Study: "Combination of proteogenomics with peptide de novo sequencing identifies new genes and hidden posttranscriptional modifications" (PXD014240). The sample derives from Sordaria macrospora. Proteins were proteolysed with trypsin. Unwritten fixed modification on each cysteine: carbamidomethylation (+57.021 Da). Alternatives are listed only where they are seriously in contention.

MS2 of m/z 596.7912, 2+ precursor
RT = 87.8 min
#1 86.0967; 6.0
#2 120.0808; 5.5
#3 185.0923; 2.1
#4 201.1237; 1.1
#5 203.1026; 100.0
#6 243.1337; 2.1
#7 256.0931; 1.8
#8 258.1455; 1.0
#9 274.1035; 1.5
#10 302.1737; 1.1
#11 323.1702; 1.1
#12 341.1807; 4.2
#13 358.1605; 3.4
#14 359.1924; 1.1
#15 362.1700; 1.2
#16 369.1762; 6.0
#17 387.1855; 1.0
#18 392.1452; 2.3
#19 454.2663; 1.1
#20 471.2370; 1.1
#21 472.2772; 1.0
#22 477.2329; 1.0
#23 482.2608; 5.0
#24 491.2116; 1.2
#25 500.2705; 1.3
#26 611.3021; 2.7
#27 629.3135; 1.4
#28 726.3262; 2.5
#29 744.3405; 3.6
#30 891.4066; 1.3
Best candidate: EGSLLEDFVPS, 0.99
Modifications: none | Formula: C53H81N11O20 | Calculated mass: 1191.5659 Da | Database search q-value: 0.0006 | Termini: one end was not made by the enzyme | Order not shown by the fragments: E1-S3, P10-S11
Marked peaks: {"203.1026": "y2", "86.0967": "imm L/I", "369.1762": "b4-18", "120.0808": "imm F", "482.2608": "b5-18", "744.3405": "b7", "358.1605": "int(LED)", "611.3021": "b6-18", "726.3262": "b7-18", "392.1452": "int(EDF)", "185.0923": "y2-18", "243.1337": "int(LE)", "256.0931": "b3-18", "274.1035": "b3", "629.3135": "b6", "891.4066": "b8", "500.2705": "b5", "362.1700": "int(DFV)", "491.2116": "int(EDFV)", "302.1737": "y3", "359.1924": "a4", "201.1237": "int(SL)", "472.2772": "a5", "258.1455": "int(GSL)", "387.1855": "b4"}